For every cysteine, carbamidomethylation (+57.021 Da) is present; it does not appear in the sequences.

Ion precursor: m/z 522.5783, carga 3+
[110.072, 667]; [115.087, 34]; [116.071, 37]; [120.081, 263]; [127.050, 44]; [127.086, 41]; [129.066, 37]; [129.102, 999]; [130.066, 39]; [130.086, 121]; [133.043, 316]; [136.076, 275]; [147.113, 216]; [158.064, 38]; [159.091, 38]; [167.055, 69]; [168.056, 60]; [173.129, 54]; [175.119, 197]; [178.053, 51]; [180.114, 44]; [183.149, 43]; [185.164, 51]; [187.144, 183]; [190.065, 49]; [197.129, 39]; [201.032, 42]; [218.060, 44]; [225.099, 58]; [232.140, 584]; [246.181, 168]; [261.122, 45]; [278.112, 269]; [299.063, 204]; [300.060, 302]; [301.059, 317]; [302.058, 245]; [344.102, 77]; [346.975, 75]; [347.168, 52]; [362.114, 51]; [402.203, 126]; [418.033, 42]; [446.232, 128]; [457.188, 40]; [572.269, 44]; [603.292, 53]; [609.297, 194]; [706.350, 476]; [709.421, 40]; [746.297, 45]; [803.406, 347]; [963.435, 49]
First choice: CGGSLKCPPYVDGR (confidence 99%)
Mass error: +0.3 ppm
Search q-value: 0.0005
Measured neutral mass: 1564.713 Da
Order taken from the database: C1-G2, G3-S4, L5-K6
Matched peaks: 232.14 [y2]; 706.35 [y6]; 803.41 [y7]; 133.04 [a1]; 136.08 [imm. Y]; 175.12 [y1]; 609.30 [y5]; 446.23 [y4]; 402.20 [y7++]; 344.10 [b4-H2O]; 603.29 [b6]; 347.17 [y3]; 362.11 [b4]; 963.44 [y8]; 190.07 [a2]; 746.30 [b7-NH3]; 572.27 [int. PPYVD]; 218.06 [b2]; 457.19 [b5-H2O]

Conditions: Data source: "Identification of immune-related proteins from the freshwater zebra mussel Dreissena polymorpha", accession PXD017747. Species sampled: Dreissena polymorpha. The protease used was trypsin. Acquisition instrument: Q Exactive HF.